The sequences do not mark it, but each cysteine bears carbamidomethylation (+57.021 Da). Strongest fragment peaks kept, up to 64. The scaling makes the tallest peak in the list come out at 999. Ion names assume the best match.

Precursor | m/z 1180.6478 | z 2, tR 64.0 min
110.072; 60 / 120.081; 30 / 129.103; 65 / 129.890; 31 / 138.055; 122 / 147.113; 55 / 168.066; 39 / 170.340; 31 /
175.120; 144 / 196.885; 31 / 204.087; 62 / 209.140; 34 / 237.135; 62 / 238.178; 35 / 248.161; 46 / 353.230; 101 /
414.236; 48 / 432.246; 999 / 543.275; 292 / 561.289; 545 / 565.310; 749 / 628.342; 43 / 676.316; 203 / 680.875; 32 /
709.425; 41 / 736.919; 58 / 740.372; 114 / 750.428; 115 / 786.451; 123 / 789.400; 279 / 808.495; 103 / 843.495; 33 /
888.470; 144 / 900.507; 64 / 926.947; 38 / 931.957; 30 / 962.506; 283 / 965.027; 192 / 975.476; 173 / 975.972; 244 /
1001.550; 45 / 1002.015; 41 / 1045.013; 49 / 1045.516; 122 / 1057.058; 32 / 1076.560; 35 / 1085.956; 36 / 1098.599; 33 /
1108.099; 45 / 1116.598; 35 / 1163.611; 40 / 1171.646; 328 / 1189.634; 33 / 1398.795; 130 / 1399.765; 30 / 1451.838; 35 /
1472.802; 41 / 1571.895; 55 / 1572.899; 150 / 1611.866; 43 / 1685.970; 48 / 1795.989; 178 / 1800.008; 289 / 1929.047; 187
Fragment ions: y1-H2O+ = 129.103; y1+ = 147.113; y2+ = 248.161; b3+ = 353.230; y4-H2O+ = 414.236; y4+ = 432.246; y5-H2O+ = 543.275; y5+ = 561.289; b5+ = 565.310; y6+ = 676.316; b14++ = 736.919; b7+ = 750.428; b15++ = 786.451; y7+ = 789.400; y8+ = 888.470; b17++ = 900.507; b9+ = 962.506; b18++ = 965.027; y9+ = 1001.550; b10+ = 1076.560; b11+ = 1189.634; y13+ = 1398.795; b15+ = 1571.895; y17+ = 1795.989; b17+ = 1800.008; b18+ = 1929.047
Best hit: VPRPDGKPDNLGLLVLDEPSTK [0.99]
Mass error: +2.7 ppm; Share of listed intensity explained: 67%; Bonds covered: 14 of 21; Species: Homo sapiens

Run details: The sample was sourced from Homo sapiens. The sample: material: kidney tissue; method: LC-MS/MS, Q Exactive HF. The digest was prepared with trypsin. Precursor fragmentation: HCD.